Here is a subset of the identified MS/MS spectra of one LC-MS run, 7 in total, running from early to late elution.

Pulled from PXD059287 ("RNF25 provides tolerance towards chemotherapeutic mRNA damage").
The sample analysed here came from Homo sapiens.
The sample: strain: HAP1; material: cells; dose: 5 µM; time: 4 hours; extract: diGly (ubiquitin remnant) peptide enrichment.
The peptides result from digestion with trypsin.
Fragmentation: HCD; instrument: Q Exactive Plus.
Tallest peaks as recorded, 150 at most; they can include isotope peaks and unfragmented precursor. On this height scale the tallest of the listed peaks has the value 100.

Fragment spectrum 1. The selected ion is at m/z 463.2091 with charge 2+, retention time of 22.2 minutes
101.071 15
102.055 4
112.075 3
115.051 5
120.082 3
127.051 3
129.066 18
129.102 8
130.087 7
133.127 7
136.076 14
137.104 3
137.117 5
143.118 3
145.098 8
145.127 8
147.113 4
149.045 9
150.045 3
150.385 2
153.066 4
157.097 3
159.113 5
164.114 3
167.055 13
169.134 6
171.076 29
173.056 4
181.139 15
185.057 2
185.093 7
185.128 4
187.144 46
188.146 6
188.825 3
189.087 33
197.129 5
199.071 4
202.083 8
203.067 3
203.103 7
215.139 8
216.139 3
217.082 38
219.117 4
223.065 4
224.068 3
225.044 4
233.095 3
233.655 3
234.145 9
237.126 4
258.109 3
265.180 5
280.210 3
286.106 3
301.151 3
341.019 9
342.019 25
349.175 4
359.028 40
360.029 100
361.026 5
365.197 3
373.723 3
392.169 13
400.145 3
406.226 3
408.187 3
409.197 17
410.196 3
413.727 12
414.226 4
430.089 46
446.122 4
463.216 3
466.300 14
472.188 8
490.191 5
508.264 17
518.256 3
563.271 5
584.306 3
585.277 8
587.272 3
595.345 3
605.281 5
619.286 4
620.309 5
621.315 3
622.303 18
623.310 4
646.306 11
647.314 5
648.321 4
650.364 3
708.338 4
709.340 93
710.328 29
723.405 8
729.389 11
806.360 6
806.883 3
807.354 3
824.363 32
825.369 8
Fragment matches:
y1+	181.139
y2+	409.197
y3+	508.264
y4+	622.303
y5+	709.340
y6+	824.363
b2+	217.082
y1-NH3+	164.114
y2-NH3+	392.169
y4-NH3+	605.281
y6-H2O+	806.360
b2-H2O+	199.071
b3-H2O+	286.106
b4-H2O+	400.145
a2+	189.087
SNV internal	301.151
y2+ isotope	410.196
y4+ isotope	623.310
y6+ isotope	825.369
Assignment: TDSNVC[+125.0477]R[+6.0201] - good, 90%
Species: Homo sapiens; Precursor neutral mass: 924.404 Da

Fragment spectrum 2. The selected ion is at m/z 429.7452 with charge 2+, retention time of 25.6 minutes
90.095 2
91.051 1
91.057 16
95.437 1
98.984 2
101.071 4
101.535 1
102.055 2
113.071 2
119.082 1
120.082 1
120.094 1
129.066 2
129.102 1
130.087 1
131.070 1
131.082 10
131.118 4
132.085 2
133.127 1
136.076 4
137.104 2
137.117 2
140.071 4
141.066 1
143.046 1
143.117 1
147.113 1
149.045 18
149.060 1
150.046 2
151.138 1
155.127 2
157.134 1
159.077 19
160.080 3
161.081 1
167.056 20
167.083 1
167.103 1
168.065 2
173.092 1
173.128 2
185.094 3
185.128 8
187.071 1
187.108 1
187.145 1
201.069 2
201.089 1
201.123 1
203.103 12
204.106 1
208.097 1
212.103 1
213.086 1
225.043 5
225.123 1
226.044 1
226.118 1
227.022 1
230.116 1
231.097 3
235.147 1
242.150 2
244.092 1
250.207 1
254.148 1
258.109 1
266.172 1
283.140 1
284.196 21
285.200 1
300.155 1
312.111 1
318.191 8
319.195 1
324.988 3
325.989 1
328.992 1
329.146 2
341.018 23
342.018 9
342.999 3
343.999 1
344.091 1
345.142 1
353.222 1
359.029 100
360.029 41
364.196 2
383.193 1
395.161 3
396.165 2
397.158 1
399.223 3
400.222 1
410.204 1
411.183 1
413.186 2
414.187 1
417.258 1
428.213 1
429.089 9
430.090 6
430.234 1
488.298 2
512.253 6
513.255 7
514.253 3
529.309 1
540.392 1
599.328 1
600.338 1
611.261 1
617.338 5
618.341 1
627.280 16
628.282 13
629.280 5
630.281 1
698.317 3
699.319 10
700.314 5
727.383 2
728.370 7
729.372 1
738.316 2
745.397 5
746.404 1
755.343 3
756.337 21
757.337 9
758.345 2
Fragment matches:
y1+	155.127
y2+	318.191
y3+	417.258
y4+	488.298
y5+	617.338
y6+	745.397
b2+	242.150
y1-H2O+	137.117
y5-H2O+	599.328
y6-H2O+	727.383
y6-NH3+	728.370
y6-H2O++	364.196
b2-NH3+	225.123
imm Q	101.071
imm E	102.055
imm Y	136.076
y2+ isotope	319.195
y5+ isotope	618.341
y6-NH3+ isotope	729.372
y6+ isotope	746.404
Assignment: IQEAVYK[Label:13C(6)15N(2)] - good, 90%
Modified residues: a heavy SILAC label on K7; Calculated monoisotopic mass: 857.4738 Da; Error: +2.4 ppm; Species: Homo sapiens; Precursor neutral mass: 857.476 Da

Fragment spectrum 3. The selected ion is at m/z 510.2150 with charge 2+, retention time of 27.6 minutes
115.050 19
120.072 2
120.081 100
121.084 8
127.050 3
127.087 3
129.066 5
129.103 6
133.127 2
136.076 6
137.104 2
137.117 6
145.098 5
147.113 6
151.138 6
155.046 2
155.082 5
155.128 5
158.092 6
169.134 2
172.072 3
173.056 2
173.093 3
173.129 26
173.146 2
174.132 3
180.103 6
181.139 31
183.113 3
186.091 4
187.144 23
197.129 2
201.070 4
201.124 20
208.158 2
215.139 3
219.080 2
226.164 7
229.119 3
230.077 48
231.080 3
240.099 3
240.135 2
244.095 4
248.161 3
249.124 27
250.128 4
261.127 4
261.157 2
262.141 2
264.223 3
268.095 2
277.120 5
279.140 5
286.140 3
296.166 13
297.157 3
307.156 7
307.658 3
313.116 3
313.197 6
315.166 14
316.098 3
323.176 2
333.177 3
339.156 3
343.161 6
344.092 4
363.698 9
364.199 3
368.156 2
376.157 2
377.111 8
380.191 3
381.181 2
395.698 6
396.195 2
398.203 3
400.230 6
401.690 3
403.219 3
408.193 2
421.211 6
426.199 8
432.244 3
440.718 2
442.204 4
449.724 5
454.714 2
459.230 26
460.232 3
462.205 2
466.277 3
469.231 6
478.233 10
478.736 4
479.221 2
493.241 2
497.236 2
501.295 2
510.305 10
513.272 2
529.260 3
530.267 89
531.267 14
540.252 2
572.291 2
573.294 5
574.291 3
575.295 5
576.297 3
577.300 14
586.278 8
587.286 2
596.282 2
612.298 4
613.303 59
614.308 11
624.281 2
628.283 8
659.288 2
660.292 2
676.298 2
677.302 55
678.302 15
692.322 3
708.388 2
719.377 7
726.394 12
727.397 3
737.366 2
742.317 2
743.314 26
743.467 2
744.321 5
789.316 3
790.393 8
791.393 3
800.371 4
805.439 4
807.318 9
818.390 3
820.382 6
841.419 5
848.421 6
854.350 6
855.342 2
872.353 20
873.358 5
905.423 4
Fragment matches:
y1+	155.128
y2+	226.164
y3+	313.197
y4+	400.230
y5+	628.283
y6+	743.314
y7+	872.353
b2+	277.120
y1-H2O+	137.117
y3-NH3+	296.166
y7-H2O+	854.350
y7-NH3+	855.342
a2+	249.124
imm F	120.081
imm F isotope	121.084
a2+ isotope	250.128
y6+ isotope	744.321
y7+ isotope	873.358
Assignment: FEDC[+125.0477]SSAK[+8.0142] - good, 90%
Species: Homo sapiens; Precursor neutral mass: 1018.415 Da

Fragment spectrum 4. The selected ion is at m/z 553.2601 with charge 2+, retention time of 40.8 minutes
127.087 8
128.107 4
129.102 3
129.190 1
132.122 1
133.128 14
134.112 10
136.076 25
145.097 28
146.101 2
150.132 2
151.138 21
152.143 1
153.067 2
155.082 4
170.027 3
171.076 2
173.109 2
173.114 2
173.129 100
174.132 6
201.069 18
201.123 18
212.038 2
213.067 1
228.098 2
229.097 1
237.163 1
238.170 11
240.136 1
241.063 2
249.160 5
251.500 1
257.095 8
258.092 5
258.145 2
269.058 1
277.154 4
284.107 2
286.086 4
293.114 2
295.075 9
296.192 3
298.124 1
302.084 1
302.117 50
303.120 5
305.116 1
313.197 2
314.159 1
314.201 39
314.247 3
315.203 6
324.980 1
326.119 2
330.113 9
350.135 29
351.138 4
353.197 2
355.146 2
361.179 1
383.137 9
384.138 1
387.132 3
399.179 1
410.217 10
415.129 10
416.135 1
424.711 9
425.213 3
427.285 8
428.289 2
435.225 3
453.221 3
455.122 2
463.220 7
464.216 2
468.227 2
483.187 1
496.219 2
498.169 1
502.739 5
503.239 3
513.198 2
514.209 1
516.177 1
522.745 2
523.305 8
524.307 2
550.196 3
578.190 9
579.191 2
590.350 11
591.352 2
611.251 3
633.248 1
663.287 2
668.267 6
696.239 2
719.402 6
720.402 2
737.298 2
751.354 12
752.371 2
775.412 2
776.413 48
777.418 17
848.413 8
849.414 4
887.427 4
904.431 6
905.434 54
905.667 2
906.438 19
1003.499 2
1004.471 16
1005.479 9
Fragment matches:
y1+	151.138
y2+	314.201
y3+	427.285
y4+	590.350
y6+	776.413
y7+	1004.471
y7++	502.739
b2+	330.113
b3+	387.132
b4+	516.177
y1-H2O+	133.128
y1-NH3+	134.112
y2-H2O+	296.192
b4-H2O+	498.169
a2+	302.117
GEY internal	350.135
C[+125.0477]GE internal	415.129
GEYI internal	463.220
C[+125.0477]GEY internal	578.190
imm Y	136.076
y1+ isotope	152.143
a2+ isotope	303.120
y2+ isotope	315.203
GEY internal isotope	351.138
C[+125.0477]GE internal isotope	416.135
y3+ isotope	428.289
y7++ isotope	503.239
C[+125.0477]GEY internal isotope	579.191
y4+ isotope	591.352
y6+ isotope	777.418
y7+ isotope	1005.479
Assignment: TC[+125.0477]GEYIYK[+4.0251] - good, 90%
Species: Homo sapiens; Precursor neutral mass: 1104.506 Da

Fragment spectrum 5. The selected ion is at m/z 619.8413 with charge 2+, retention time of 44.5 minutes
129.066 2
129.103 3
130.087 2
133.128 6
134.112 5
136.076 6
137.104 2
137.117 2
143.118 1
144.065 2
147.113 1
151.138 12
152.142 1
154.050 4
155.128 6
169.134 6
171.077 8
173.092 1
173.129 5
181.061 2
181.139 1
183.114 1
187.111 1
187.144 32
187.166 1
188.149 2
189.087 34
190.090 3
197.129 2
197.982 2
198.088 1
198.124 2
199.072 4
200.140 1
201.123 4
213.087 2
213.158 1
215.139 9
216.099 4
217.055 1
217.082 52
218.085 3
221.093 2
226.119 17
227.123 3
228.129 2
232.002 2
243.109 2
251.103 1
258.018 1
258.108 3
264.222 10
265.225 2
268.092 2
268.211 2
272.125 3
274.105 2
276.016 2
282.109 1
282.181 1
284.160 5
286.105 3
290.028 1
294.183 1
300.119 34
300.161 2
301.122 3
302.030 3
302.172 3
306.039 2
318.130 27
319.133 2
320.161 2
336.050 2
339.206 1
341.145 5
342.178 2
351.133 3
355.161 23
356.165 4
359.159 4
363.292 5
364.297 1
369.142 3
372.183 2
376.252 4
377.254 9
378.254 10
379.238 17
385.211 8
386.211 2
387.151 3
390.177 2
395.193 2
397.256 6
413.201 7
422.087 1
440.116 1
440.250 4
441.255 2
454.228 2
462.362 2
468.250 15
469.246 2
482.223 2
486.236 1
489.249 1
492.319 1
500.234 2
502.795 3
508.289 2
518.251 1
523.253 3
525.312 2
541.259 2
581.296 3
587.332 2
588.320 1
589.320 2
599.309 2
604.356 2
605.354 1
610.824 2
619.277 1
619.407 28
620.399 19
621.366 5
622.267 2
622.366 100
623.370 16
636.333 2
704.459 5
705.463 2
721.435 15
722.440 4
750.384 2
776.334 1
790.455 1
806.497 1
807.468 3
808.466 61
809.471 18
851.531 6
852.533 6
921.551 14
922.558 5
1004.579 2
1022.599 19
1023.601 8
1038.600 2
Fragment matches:
y1+	155.128
y2+	268.211
y3+	397.256
y4+	525.312
y5+	622.366
y6+	721.435
y7+	808.466
y8+	921.551
y9+	1022.599
b2+	217.082
b3+	318.130
b5+	518.251
y1-H2O+	137.117
y4-NH3+	508.289
y5-H2O+	604.356
y7-H2O+	790.455
y9-H2O+	1004.579
y9-H2O++	502.795
b2-H2O+	199.072
b3-H2O+	300.119
b4-H2O+	413.201
b5-H2O+	500.234
b6-H2O+	599.309
a2+	189.087
VP-CO internal	169.134
IS-CO internal	173.129
IS-H2O internal	183.114
TI-CO internal	187.144
VP internal	197.129
PQ-CO internal	198.124
IS internal	201.123
TI internal	215.139
PQ internal	226.119
QE internal	258.108
SVP internal	284.160
TIS internal	302.172
PQE internal	355.161
VPQE internal	454.228
TI-CO internal isotope	188.149
a2+ isotope	190.090
b2+ isotope	218.085
PQ internal isotope	227.123
b3-H2O+ isotope	301.122
b3+ isotope	319.133
PQE internal isotope	356.165
y5-H2O+ isotope	605.354
y5+ isotope	623.370
y6+ isotope	722.440
y7+ isotope	809.471
y8+ isotope	922.558
y9+ isotope	1023.601
Assignment: SETISVPQEIK[Label:13C(6)15N(2)] - firm, 99%
Modified residues: a heavy SILAC label on K11; Calculated monoisotopic mass: 1237.6645 Da; Error: +2.8 ppm; Species: Homo sapiens; Precursor neutral mass: 1237.668 Da

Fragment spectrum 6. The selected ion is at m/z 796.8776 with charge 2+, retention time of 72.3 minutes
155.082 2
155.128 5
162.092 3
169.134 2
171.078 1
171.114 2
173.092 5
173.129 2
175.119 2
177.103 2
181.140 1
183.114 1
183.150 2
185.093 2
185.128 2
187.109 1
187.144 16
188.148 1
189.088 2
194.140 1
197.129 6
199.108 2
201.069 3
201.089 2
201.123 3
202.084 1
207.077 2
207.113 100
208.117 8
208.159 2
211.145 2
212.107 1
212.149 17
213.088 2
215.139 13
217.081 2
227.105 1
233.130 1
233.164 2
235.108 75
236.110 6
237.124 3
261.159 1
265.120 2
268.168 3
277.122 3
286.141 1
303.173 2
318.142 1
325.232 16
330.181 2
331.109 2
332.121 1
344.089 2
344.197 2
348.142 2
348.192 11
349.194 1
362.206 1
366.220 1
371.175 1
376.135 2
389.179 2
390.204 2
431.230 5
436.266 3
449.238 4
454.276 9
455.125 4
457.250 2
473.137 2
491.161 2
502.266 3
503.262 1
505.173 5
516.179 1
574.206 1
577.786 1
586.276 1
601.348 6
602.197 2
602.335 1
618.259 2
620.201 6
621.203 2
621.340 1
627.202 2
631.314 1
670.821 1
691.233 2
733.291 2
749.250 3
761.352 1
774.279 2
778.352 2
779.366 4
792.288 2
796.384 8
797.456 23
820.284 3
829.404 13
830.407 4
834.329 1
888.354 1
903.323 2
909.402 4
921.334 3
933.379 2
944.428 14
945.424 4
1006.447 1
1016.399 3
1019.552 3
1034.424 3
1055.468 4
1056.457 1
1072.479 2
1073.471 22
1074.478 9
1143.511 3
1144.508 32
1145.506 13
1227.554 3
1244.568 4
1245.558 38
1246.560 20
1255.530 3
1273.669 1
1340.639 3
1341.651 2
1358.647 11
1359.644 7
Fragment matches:
y1+	155.128
y2+	212.149
y3+	325.232
y4+	454.276
y5+	601.348
y6+	829.404
y7+	944.428
y8+	1073.471
y9+	1144.508
y10+	1245.558
y11+	1358.647
b2+	235.108
b3+	348.192
b4+	449.238
y2-H2O+	194.140
y4-H2O+	436.266
y8-H2O+	1055.468
y10-H2O+	1227.554
y11-H2O+	1340.639
y11-H2O++	670.821
b3-H2O+	330.181
b4-H2O+	431.230
b5-H2O+	502.266
b6-H2O+	631.314
a2+	207.113
TA-H2O internal	155.082
LG internal	171.114
TA internal	173.092
LT-CO internal	187.144
LT-H2O internal	197.129
AE internal	201.089
LT internal	215.139
FL-CO internal	233.164
FL internal	261.159
DC[+125.0477] internal	344.089
FLT-H2O internal	344.197
FLT internal	362.206
C[+125.0477]F internal	376.135
FEL internal	390.204
EDC[+125.0477]-H2O internal	455.125
EDC[+125.0477] internal	473.137
DC[+125.0477]F internal	491.161
C[+125.0477]FE internal	505.173
C[+125.0477]FEL internal	618.259
EDC[+125.0477]F internal	620.201
LT-CO internal isotope	188.148
a2+ isotope	208.117
b2+ isotope	236.110
b3+ isotope	349.194
EDC[+125.0477]F internal isotope	621.203
y6+ isotope	830.407
y7+ isotope	945.424
y8+ isotope	1074.478
y9+ isotope	1145.506
y10+ isotope	1246.560
y11-H2O+ isotope	1341.651
y11+ isotope	1359.644
Assignment: SFLTAEDC[+125.0477]FELGK[+8.0142] - good, 90%
Species: Homo sapiens; Precursor neutral mass: 1591.741 Da

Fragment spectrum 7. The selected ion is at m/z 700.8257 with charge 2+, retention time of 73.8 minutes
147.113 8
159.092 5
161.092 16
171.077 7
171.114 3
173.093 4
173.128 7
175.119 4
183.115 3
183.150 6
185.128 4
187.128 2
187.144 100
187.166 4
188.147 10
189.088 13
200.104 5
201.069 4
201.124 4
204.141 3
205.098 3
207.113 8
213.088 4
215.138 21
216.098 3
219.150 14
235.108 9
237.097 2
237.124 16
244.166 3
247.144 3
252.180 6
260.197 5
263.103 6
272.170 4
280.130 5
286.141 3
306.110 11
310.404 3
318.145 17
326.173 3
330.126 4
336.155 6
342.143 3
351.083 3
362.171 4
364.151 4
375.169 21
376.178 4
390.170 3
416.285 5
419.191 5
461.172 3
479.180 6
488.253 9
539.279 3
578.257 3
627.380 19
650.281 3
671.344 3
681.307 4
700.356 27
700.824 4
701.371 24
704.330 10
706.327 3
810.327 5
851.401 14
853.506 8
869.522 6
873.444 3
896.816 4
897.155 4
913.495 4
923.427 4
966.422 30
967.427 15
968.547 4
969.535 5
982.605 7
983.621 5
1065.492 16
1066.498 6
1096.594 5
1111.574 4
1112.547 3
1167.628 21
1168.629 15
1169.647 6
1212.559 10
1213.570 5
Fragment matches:
y1+	147.113
y2+	375.169
y3+	488.253
y5+	704.330
y6+	851.401
y7+	966.422
y8+	1065.492
y9+	1212.559
b2+	189.088
b3+	336.155
b2-H2O+	171.077
b3-H2O+	318.145
a2+	161.092
p++	700.824
FVN[+0.9840] internal	362.171
N[+0.9840]FT internal	364.151
N[+0.9840]FTD internal	479.180
y7+ isotope	967.427
y8+ isotope	1066.498
y9+ isotope	1213.570
Assignment: TSFVN[+0.9840]FTDIC[+125.0477]K - good, 90%
Species: Homo sapiens; Precursor neutral mass: 1399.637 Da